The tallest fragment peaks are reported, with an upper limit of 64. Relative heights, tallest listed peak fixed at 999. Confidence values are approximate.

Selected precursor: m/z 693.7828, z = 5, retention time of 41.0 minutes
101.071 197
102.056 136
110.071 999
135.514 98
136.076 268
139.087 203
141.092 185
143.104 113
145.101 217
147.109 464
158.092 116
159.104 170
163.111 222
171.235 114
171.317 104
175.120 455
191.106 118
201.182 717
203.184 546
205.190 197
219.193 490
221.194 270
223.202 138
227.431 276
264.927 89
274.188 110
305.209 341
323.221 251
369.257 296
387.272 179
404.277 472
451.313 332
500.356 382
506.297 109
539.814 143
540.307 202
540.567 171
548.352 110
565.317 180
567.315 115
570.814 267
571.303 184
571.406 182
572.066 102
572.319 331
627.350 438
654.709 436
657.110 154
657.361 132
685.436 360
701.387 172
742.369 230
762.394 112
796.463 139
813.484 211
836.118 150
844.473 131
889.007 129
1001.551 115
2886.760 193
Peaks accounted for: y1 +R 175.12, y2 +V 274.19, y3 +I 387.27, y4 +L 500.36, y6 +NA 685.44, y7 +Q 813.48, b1^2 +[iTRAQ8plex]-K[iTRAQ8plex] 369.26, b3^2 +NC[Carbamidomethyl] 506.30, b4^2 +E 570.81, b5^2 +L 627.35, b8^3 +FEK[iTRAQ8plex] 654.71, y1-NH3 158.09, y7-NH3 796.46, immonium Q 101.07, immonium E 102.06, immonium H 110.07, immonium Y 136.08
Leading candidate: [iTRAQ8plex]-K[iTRAQ8plex]NC[Carbamidomethyl]ELFEK[iTRAQ8plex]HGEYGFQNALIVR 99%
Modifications: an iTRAQ 8-plex tag on the N-terminus, an iTRAQ 8-plex tag on K1, carbamidomethylation on C3 and an iTRAQ 8-plex tag on K8
Formula: C135[13C]21H246N41[15N]3O42S
Theoretical neutral mass: 3463.8803 Da
Error: -0.8 ppm
Matched intensity: 35%
Residues whose order the peaks leave open: N2-C3, F6-K8, H9-F14, N16-A17

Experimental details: Sample source (organism): Capra hircus. Peptides were produced with trypsin as the protease. The mass spectrometer used for acquisition was Q Exactive HF.